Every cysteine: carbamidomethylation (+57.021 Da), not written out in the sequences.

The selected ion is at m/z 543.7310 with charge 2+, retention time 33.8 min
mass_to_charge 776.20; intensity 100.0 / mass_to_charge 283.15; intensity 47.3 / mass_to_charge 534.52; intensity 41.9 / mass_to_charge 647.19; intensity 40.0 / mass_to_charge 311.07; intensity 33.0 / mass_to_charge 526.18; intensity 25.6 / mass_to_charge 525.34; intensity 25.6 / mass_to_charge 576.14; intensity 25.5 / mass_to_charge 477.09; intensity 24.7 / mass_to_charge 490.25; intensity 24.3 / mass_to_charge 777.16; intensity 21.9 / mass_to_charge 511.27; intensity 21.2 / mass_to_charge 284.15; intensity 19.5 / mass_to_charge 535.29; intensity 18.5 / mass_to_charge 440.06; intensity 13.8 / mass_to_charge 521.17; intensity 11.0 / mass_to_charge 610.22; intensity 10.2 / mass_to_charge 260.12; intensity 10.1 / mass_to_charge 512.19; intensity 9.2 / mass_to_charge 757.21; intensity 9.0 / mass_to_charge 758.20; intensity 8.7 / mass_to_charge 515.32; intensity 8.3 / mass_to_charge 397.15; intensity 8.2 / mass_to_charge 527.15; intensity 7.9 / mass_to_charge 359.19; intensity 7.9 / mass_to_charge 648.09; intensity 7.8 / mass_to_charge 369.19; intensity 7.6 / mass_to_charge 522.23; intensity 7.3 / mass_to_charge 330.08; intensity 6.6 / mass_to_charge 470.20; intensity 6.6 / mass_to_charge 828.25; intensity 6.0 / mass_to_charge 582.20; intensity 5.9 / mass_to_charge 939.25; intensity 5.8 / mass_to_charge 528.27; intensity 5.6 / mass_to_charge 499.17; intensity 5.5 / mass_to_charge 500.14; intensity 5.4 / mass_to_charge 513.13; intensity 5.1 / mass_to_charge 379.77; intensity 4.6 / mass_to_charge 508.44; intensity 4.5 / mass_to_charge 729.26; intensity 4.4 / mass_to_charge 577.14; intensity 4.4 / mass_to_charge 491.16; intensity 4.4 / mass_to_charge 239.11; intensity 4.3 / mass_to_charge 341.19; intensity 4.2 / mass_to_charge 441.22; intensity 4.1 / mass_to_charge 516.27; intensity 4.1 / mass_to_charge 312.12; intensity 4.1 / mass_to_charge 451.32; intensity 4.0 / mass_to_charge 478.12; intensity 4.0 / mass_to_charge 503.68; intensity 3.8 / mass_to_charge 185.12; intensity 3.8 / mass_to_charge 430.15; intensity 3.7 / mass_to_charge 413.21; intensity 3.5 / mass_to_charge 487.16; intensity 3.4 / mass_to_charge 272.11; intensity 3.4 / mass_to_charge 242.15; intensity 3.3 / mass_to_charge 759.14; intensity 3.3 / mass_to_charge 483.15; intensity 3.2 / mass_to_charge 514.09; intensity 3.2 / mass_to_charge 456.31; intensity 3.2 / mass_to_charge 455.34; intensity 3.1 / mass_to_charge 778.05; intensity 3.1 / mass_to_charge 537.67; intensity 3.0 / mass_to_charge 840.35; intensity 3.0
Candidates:
1) FYEAVM[+15.9949]SSH: confident
PTMs: oxidation on M6 | Theoretical neutral mass: 1085.4488 Da | Error: -1.2 ppm | Intensity explained: 61% | Bonds covered: 6 of 8 | Source protein: Ribonuclease R (rnr, P21499) | Residues: 370-378 | Termini: one end was not made by the enzyme
Annotation: {"239.11": "y4(2+)", "283.15": "a2", "311.07": "b2", "330.08": "y3", "440.06": "b3", "441.22": "b3 isotope", "470.20": "y8(2+)", "477.09": "y4", "478.12": "y4 isotope", "483.15": "a4", "511.27": "b4", "512.19": "b4 isotope", "534.52": "p-18(2+)", "576.14": "y5", "577.14": "y5 isotope", "582.20": "a5", "610.22": "b5", "647.19": "y6", "648.09": "y6 isotope", "729.26": "a6", "757.21": "b6", "776.20": "y7", "777.16": "y7 isotope", "939.25": "y8"}

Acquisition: organism=Escherichia coli. Recorded for this sample: method: C18 nanoLC, Orbitrap Fusion Lumos, positive mode, DDA CID. The digesting enzyme was trypsin. Dissociation method: CID. Fragments were measured at unit resolution, so match them within 0.5 m/z.